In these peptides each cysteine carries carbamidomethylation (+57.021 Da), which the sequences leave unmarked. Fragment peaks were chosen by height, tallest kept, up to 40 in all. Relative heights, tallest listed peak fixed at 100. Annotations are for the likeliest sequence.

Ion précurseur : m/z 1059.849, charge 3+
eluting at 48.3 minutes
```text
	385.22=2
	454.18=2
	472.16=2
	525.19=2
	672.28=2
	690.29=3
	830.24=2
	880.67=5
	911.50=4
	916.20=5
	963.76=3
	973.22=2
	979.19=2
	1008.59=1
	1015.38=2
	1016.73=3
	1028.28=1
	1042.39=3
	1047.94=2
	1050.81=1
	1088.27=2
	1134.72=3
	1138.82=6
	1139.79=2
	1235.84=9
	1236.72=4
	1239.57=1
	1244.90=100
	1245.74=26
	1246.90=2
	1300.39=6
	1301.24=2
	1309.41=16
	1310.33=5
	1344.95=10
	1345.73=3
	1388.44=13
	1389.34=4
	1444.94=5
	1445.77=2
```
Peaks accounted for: y_22++ (1244.90), y_23++ (1309.41), y_25++ (1388.44), y_24++ (1344.95), y_22-H2O++ or b_22++ (1235.84), y_23-H2O++ (1300.39), y_20++ (1138.82), y_15++ (880.67), y_26++ (1444.94), y_16++ (916.20), b_6+ (690.29), b_6-H2O+ (672.28), y_19++ (1088.27)
Proposed peptide: ECLSAEPDTCALAPYLDLLNHSPHVQVK, 0.90
Mods: only the fixed ones
Formula: C138H217N37O45S2
Theoretical neutral mass: 3176.5271 Da
Intensity explained: 68%
Cleavages seen: 9 of 27
Residues the ladder does not order: E1-C2, P7-D8, C10-L12, P14-K28

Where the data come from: The sample: run type: standard; material: synthetic tryptic peptide pool. These are CID spectra acquired on Orbitrap Fusion ETD. Fragment tolerance: 0.5 m/z. These are synthetic peptides, not a digest.